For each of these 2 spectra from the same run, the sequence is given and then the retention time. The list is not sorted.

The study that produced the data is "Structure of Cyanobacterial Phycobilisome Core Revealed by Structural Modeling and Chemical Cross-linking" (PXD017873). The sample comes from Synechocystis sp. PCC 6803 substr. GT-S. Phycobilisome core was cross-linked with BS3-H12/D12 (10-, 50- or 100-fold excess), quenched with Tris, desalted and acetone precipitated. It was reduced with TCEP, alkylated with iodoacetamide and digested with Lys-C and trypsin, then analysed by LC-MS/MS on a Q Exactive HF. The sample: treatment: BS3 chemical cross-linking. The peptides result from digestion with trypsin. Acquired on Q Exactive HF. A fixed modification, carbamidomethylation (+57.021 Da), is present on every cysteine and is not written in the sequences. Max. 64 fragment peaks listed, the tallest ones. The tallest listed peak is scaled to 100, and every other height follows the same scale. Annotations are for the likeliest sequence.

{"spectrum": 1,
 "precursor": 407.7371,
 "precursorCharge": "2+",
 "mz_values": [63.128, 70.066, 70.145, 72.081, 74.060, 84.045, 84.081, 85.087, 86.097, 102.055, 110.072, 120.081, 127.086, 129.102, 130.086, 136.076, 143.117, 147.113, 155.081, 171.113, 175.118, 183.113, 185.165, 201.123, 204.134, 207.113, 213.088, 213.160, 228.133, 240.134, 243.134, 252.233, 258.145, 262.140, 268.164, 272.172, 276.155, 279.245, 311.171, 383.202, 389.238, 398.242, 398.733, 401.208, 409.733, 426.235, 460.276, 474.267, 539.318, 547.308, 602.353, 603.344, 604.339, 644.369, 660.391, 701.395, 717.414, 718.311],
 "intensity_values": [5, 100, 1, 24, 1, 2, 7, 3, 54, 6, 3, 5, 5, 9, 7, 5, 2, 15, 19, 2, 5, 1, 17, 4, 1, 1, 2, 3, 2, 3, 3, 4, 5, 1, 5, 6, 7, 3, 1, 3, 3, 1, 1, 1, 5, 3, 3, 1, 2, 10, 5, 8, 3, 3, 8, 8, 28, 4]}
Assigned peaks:
70.066 P immonium
86.097 L/I immonium
717.414 y7
155.081 b2
147.113 y1
547.308 y5
129.102 y1-H2O
660.391 y6
276.155 y2
130.086 y1-NH3
84.081 K-NH3 immonium
102.055 E immonium
258.145 y2-H2O
127.086 a2
268.164 b3
201.123 LS internal
460.276 y4
426.235 b5
243.134 LE internal
389.238 y3
171.113 GL internal
539.318 b6
84.045 E-H2O immonium
143.117 GL-CO internal
398.733 precursor-H2O 2+
183.113 LS-H2O internal
398.242 a5
Proposed peptides:
* PGLSALEK: 99%
RT (min): 32.8

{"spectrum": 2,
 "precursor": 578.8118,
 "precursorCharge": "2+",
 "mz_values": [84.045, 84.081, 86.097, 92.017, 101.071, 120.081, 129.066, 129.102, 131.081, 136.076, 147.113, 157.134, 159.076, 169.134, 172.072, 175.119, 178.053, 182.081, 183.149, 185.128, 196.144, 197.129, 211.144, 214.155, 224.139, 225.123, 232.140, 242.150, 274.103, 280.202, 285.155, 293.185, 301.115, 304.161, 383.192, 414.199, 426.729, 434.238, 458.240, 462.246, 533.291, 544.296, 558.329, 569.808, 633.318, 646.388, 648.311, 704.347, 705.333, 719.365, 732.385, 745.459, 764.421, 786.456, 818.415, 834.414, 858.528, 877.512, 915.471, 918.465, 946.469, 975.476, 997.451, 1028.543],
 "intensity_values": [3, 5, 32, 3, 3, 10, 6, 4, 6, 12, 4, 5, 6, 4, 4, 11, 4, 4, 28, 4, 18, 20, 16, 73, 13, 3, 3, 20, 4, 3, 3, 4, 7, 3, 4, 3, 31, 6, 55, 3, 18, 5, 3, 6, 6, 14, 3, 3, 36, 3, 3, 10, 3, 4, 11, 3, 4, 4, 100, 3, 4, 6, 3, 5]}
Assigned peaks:
915.471 y9
214.155 a2
458.240 y9 2+
705.333 y7
86.097 L/I immonium
183.149 IP-CO internal
242.150 b2
533.291 y5
211.144 IP internal
224.139 b2-H2O
175.119 y1
818.415 y8
569.808 precursor-H2O 2+
1028.543 y10
383.192 PIGD internal
225.123 b2-NH3
648.311 y6
232.140 y2
462.246 y4
84.045 Q-NH3 immonium
101.071 a1
Proposed peptides:
* QIPIGDAMVGR: 99%
RT (min): 46.0